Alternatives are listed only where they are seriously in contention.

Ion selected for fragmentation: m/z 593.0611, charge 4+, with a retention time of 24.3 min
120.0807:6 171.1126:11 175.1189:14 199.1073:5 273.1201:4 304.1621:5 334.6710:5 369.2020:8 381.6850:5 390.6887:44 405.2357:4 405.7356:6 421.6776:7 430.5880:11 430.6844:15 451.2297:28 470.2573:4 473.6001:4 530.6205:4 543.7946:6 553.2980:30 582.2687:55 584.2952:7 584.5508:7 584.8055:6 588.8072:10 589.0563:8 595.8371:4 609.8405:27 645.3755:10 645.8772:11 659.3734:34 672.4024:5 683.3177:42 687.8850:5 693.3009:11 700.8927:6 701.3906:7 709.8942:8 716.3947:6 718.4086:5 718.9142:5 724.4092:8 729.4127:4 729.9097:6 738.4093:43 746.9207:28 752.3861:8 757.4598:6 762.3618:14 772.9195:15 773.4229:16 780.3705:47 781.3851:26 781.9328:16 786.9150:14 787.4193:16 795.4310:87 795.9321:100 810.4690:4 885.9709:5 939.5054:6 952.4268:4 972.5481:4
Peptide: RFAAYKRPDLVTGNPTMFER
Conf.: 99%
Mods: none; Mass error: +1.8 ppm; Share of listed intensity explained: 70%; Backbone bonds with an ion: 11 of 19; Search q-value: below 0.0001; From protein: Alpha-glucan phosphorylase (Amuc_0235, B2UMC9); Order taken from the database: R1-D9
Annotated peaks:
120.0807 6 immonium F
171.1126 11 internal-PT-CO
175.1189 14 y1
199.1073 5 internal-PT
273.1201 4 internal-TGN
304.1621 5 y2
334.6710 5 n/a
369.2020 8 n/a
381.6850 5 y6-H2O^2+
390.6887 44 y6^2+
405.2357 4 n/a
405.7356 6 n/a
421.6776 7 n/a
430.5880 11 n/a
430.6844 15 n/a
451.2297 28 y3
470.2573 4 n/a
473.6001 4 b12^3+
530.6205 4 b14^3+
543.7946 6 n/a
553.2980 30 b9^2+
582.2687 55 y4
584.2952 7 n/a
584.5508 7 n/a
584.8055 6 n/a
588.8072 10 p-NH3^4+
589.0563 8 p-NH3^4+ M+1
595.8371 4 n/a
609.8405 27 b10^2+
645.3755 10 n/a
645.8772 11 n/a
659.3734 34 b11^2+
672.4024 5 n/a
683.3177 42 y5
687.8850 5 n/a
693.3009 11 n/a
700.8927 6 b12-H2O^2+
701.3906 7 b12-NH3^2+
709.8942 8 b12^2+
716.3947 6 n/a
718.4086 5 n/a
718.9142 5 n/a
724.4092 8 n/a
729.4127 4 n/a
729.9097 6 n/a
738.4093 43 b13^2+
746.9207 28 n/a
752.3861 8 n/a
757.4598 6 n/a
762.3618 14 y6-H2O
772.9195 15 n/a
773.4229 16 n/a
780.3705 47 y6
781.3851 26 n/a
781.9328 16 n/a
786.9150 14 b14-NH3^2+
787.4193 16 b14-NH3^2+ M+1
795.4310 87 b14^2+
795.9321 100 b14^2+ M+1
810.4690 4 n/a
885.9709 5 b16-NH3^2+
939.5054 6 n/a
952.4268 4 n/a
972.5481 4 b8-H2O

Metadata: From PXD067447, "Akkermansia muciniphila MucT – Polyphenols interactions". The material is from Akkermansia muciniphila ATCC BAA-835. The protease here was trypsin. The mass spectrometer used was Orbitrap Exploris 480, with HCD as the fragmentation method.